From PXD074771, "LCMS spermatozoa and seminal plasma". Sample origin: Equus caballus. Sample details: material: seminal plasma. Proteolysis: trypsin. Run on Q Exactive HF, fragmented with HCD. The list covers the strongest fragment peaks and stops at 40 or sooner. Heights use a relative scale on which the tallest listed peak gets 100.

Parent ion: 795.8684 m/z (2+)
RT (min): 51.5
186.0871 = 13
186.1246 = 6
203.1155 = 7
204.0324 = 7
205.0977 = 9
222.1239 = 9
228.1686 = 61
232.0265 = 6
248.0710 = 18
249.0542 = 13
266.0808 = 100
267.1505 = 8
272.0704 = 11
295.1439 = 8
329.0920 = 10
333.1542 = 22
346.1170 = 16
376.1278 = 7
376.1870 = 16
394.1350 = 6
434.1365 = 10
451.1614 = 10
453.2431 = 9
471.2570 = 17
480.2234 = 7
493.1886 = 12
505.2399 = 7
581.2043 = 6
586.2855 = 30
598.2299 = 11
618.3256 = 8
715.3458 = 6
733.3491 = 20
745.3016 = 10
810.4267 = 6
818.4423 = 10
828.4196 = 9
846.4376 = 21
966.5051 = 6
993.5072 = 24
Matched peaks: {"y2": 266.0808, "y4": 451.1614, "y5": 598.2299, "y6": 745.3016, "b5": 471.2570, "b6": 586.2855, "b7": 733.3491, "b8": 846.4376, "b9": 993.5072, "y2-18": 248.0710, "y3-18": 376.1278, "y4-17": 434.1365, "y5-17": 581.2043, "b5-18": 453.2431, "b7-18": 715.3458, "b8-18": 828.4196, "a8": 818.4423, "internal GQ": 186.0871, "internal GK": 186.1246, "internal FG": 205.0977, "internal FF-28": 267.1505, "internal FF": 295.1439, "internal FGQ": 333.1542, "internal GQC[+57.0215]": 346.1170, "internal LDF": 376.1870, "internal FFGQ": 480.2234, "internal FGQC[+57.0215]": 493.1886}
Assignment: [+27.9949]-SGGKLDFLFFGQC[+57.0215]S
Probability: 85%
Alternatives: none in contention
Mass error: +2.4 ppm | Cleavages seen: 7 of 13 | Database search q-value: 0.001 | Source protein: Kazal-like domain-containing protein (LOC106781590, A0A3Q2I1A3) | Residues: 156-169 | Residues whose order the peaks leave open: S1-L5, G11-Q12, C13-S14